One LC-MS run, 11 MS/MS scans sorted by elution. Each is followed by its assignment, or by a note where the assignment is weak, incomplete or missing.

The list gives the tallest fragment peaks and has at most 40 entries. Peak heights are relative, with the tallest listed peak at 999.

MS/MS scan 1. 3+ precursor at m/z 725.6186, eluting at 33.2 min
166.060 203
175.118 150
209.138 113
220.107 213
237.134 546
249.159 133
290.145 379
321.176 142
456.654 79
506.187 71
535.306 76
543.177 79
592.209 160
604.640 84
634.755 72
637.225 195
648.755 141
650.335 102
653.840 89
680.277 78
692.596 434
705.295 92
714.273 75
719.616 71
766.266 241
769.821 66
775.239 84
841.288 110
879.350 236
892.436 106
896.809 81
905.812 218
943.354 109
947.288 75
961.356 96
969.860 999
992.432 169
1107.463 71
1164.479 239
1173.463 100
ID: unassigned

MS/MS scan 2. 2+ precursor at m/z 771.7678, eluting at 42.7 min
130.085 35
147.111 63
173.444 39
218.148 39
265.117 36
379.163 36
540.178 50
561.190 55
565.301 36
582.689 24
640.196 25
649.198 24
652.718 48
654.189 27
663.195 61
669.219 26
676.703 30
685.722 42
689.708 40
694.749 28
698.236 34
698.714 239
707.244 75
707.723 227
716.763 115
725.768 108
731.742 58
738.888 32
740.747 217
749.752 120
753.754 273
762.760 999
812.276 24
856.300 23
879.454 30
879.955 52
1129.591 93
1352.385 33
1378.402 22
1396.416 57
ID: EYEATLEEC(cm)C(cm)AK plus a calcium ion in place of two protons (+37.947 Da), site not determined - highly likely, 90%
Peak assignments:
130.085,y1-NH3
147.111,y1
218.148,y2
265.117,a2
379.163,y3
540.178,y4
669.219,y5
698.236,y11-H2O++
707.244,y11++
762.760,precursor-H2O++
856.300,b7-H2O
1378.402,b11-H2O
1396.416,b11

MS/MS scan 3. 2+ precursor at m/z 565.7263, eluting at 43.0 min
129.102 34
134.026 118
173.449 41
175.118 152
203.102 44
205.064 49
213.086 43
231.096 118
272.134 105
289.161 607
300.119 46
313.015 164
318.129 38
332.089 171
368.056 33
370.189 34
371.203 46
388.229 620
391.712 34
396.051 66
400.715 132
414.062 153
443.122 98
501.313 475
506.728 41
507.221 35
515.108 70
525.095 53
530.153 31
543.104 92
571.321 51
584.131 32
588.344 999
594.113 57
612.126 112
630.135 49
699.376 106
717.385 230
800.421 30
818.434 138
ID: C(triox)C(cm)TESLVNR - highly likely, 90%
Peak assignments:
175.118,y1
203.102,int. TE-CO
213.086,int. TE-H2O
231.096,int. TE
272.134,y2-NH3
289.161,y2
300.119,int. TES-H2O
313.015,b2
318.129,int. TES
371.203,y3-NH3
388.229,y3
396.051,b3-H2O
400.715,y7-H2O++
414.062,b3
501.313,y4
515.108,a4
525.095,b4-H2O
543.104,b4
571.321,y5-NH3
588.344,y5
612.126,b5-H2O
630.135,b5
699.376,y6-H2O
717.385,y6
800.421,y7-H2O
818.434,y7

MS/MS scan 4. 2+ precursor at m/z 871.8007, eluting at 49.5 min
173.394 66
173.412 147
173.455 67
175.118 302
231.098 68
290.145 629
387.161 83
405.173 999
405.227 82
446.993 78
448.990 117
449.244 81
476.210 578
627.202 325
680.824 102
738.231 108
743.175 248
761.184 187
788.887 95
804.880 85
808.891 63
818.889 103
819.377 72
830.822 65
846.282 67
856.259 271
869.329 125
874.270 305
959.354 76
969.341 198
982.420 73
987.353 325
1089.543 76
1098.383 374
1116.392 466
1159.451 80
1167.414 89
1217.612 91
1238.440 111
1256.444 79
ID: EC(cm)C(cm)HGDLLEC(triox)ADDR - highly likely, 90%
Peak assignments:
175.118,y1
290.145,y2
387.161,y3-H2O
405.173,y3
476.210,y4
627.202,y5
738.231,y6-H2O
743.175,b6-H2O
761.184,b6
856.259,b7-H2O
869.329,y7
874.270,b7
959.354,a8
969.341,b8-H2O
982.420,y8
987.353,b8
1098.383,b9-H2O
1116.392,b9

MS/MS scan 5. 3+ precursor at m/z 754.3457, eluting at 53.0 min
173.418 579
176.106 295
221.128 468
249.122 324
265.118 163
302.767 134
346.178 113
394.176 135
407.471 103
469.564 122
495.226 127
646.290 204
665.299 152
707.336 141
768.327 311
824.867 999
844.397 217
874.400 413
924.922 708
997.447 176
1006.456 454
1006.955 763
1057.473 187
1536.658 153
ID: FTYTVLEDGC(cm)TKHTGEWSK picked at isotope +1 - almost certain, 99%
Peak assignments:
221.128,a2
249.122,b2
265.118,int. TY
394.176,b3-H2O
495.226,b4-H2O
646.290,y11++
707.336,y6
768.327,y13++
824.867,y14++
844.397,y7
874.400,y15++
924.922,y16++
997.447,y17-H2O++
1006.456,y17++
1006.955,y17++ 13C
1057.473,b18++
1536.658,b13-NH3

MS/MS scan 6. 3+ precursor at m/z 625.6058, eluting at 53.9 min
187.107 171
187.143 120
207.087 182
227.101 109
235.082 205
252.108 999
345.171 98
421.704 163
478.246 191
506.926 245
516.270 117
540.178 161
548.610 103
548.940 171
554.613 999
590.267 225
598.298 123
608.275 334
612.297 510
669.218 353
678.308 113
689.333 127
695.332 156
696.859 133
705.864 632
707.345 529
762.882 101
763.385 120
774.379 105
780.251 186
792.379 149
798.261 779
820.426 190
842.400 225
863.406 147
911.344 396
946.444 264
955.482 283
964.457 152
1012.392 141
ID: LAK(cm)EYEATLEEC(cm)C(cm)AK - less likely, 35%
Peak assignments:
540.178,y4
669.218,y5
780.251,y6-H2O
792.379,b6
798.261,y6
863.406,b7
911.344,y7
946.444,b8-H2O
964.457,b8
1012.392,y8

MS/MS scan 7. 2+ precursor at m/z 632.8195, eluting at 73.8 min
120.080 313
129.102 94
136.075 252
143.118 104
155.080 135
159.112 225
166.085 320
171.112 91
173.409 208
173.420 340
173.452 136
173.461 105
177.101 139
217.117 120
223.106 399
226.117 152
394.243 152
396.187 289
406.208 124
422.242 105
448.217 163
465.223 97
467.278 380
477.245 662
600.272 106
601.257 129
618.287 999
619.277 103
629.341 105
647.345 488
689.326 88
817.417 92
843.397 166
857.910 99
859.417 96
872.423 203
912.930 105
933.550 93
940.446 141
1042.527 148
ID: GLPGPPGP(ox)QGESR - less likely, 20%; else GLPGPP(ox)GPQGESR - less likely, 15%
The peaks do not settle the modification site.
Peak assignments (top candidate):
143.118,a2
171.112,b2
394.243,a5
422.242,b5
448.217,y4
689.326,y6
817.417,b9
843.397,y8
940.446,y9

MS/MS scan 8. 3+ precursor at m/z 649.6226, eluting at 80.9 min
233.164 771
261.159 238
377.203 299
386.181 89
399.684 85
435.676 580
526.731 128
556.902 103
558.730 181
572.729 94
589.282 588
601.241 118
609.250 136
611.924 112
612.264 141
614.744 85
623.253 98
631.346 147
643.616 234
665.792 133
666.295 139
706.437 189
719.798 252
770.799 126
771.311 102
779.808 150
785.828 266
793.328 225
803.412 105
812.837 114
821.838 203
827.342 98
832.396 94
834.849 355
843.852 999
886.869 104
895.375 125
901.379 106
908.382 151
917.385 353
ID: LFTFHADIC(cm)TLPDTEK with a calcium ion in place of two protons (+37.947 Da) (unlocalised) - highly likely, 90%
Peak assignments:
233.164,a2
261.159,b2
377.203,y3
386.181,int. TFH
435.676,b7++
572.729,b9++
589.282,y5
611.924,y15+++
623.253,b10++
643.616,precursor-H2O+++
719.798,y12++
785.828,b13++
793.328,y13++
803.412,y7
827.342,b14-H2O++
834.849,y14-H2O++
843.852,y14++
908.382,y15-H2O++
917.385,y15++

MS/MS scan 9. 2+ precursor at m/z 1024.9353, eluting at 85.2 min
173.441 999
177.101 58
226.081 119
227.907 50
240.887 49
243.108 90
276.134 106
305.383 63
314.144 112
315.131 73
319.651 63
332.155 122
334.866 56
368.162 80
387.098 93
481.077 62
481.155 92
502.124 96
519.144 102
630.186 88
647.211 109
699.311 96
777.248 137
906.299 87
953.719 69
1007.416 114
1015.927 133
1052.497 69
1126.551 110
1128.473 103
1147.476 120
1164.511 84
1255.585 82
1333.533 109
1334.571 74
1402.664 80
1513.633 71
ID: QNC(cm)DQFEKLGEYGFQNA - almost certain, 99%
Peak assignments:
226.081,b2-NH3
243.108,b2
276.134,int. QF
314.144,y3-H2O
315.131,y3-NH3
332.155,y3
368.162,int. YGF
387.098,b3-NH3
502.124,b4-NH3
519.144,b4
630.186,b5-NH3
647.211,b5
699.311,y6
777.248,b6-NH3
906.299,b7-NH3
1015.927,precursor-H2O++
1126.551,y10
1147.476,b9-NH3
1164.511,b9
1255.585,y11
1333.533,b11-NH3
1402.664,y12
1513.633,b12

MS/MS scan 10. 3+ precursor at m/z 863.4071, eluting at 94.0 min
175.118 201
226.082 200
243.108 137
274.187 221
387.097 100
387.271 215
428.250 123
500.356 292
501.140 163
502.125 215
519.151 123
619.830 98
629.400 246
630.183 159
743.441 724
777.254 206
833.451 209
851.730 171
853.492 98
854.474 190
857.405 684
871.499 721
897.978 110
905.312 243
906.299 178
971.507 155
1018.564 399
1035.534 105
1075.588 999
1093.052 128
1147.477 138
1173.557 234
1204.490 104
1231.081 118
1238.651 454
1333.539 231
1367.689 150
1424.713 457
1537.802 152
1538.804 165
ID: no reliable match

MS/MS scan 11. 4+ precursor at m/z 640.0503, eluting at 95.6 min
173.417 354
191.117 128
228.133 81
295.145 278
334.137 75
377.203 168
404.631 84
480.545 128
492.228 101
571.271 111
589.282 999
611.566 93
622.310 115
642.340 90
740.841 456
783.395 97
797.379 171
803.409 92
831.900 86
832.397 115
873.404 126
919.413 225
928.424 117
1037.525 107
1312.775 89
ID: AFDEK(cm)LFTFHADIC(cm)TLPDTEK - less likely, 35%
Peak assignments:
191.117,a2
295.145,y5++
334.137,b3
377.203,y3
492.228,y4
571.271,y5-H2O
589.282,y5
740.841,b12++
797.379,b13++
803.409,y7
919.413,b15-H2O++
928.424,b15++

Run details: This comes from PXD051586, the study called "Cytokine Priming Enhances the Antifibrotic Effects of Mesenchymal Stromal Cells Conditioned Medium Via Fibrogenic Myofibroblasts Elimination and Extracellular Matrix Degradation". The sample was sourced from Homo sapiens. Sample conditions: strain: adipose-derived mesenchymal stromal cells; material: conditioned medium; treatment: none (resting); extract: proteins retained on 3 kDa filter. Proteins were digested with trypsin. Instrument | Orbitrap Fusion.